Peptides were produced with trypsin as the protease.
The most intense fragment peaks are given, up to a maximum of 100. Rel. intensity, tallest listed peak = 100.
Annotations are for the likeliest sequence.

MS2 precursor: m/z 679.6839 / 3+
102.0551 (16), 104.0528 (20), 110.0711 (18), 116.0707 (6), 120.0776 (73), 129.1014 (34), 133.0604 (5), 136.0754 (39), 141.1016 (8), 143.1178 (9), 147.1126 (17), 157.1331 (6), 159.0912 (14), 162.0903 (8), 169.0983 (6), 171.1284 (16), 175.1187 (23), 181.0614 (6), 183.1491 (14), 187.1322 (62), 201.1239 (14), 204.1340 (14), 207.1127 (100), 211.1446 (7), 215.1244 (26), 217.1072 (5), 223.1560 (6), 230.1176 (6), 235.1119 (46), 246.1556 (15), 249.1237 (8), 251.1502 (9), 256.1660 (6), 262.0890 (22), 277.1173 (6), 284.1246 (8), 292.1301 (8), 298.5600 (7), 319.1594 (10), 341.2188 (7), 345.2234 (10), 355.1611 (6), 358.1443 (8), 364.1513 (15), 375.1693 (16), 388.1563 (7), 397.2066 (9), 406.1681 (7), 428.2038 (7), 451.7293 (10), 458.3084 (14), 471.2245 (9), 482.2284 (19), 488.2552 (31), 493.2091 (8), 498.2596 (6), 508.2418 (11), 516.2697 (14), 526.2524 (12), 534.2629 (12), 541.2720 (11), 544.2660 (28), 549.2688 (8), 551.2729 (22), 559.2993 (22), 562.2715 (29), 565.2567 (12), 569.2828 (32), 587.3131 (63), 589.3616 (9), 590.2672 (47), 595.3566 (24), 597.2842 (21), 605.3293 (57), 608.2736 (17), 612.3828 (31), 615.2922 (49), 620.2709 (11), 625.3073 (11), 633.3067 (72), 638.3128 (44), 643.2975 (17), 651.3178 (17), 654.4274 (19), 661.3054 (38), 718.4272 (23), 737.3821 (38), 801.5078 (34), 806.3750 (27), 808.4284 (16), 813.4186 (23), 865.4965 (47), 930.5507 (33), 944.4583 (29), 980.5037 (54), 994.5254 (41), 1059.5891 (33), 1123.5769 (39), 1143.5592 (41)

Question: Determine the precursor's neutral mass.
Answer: Take the m/z, subtract 1.00728, multiply what remains by 3, and you get 2036.030 Da.

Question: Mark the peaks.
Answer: 147.1126: y1 +K; 204.1340: y2 +G; 319.1594: y3 +N(+0.98); 482.2284: y4 +Y; 638.3128: y6 +GV; 737.3821: y7 +V; 980.5037: y10 +GSV; 262.0890: b2 +NM(+15.99); 375.1693: b3 +I; 488.2552: b4 +I; 813.4186: b7 +VPE; 944.4583: b8 +M; 129.1014: y1-H2O; 358.1443: b3-NH3; 471.2245: b4-NH3; 256.1660: internal VVG; 102.0551: Imm-E; 104.0528: Imm-M; 136.0754: Imm-Y

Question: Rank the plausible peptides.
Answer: NM(+15.99)IIVPEMIGSVVGVYN(+0.98)GK
Est. probability: 99%
Not ruled out: none in contention

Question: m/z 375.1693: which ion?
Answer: m/z 375.1693 = b3; the first 3 residues (NMI), charge 1+.